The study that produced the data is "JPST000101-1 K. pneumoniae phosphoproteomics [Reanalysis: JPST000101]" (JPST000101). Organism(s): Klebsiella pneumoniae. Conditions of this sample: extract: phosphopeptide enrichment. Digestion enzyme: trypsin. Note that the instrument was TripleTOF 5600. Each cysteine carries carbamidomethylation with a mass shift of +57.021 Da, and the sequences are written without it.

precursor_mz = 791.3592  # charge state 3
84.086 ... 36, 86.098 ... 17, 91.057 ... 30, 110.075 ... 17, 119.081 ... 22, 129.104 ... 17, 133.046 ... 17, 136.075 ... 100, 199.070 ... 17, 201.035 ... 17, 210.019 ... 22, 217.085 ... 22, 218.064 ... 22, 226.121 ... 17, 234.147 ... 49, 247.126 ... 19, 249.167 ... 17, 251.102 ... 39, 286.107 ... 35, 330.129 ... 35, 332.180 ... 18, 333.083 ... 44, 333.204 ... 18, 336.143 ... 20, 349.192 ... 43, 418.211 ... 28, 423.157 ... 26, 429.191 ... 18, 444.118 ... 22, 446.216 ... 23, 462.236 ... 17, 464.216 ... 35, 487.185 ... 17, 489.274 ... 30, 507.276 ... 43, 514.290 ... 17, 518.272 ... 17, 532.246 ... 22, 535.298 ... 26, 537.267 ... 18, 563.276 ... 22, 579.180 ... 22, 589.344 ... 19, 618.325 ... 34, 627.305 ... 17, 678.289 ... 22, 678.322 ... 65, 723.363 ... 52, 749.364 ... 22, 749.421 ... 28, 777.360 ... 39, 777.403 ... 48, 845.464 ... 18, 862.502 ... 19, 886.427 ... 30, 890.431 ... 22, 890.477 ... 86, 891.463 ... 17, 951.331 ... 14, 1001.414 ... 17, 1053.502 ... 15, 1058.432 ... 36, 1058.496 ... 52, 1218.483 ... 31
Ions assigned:
ion	m/z
immonium L/I	86.098
y1-H2O	129.104
immonium C(cam)	133.046
immonium Y	136.075
y2	234.147
b3	349.192
int(GDYS)	423.157
b4-H2O	446.216
b4	464.216
y5-H2O	489.274
y5	507.276
b9-H2O²⁺	518.272
b5	563.276
y6-H2O	618.325
b6	678.322
y7	723.363
y8	886.427
b8	890.477
y10	1058.496
y11	1218.483
Call: KGYDVDVLYTCGDYSESSVSK - 99%
Chemical formula: C102H154N24O39S
Mass error: +1.3 ppm
Bonds covered: 11 of 20
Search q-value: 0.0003
Precursor neutral mass: 2371.056 Da
Order not shown by the fragments: K1-Y3, V7-L8, Y9-T10, G12-D13, S15-E16, S17-V19, S20-K21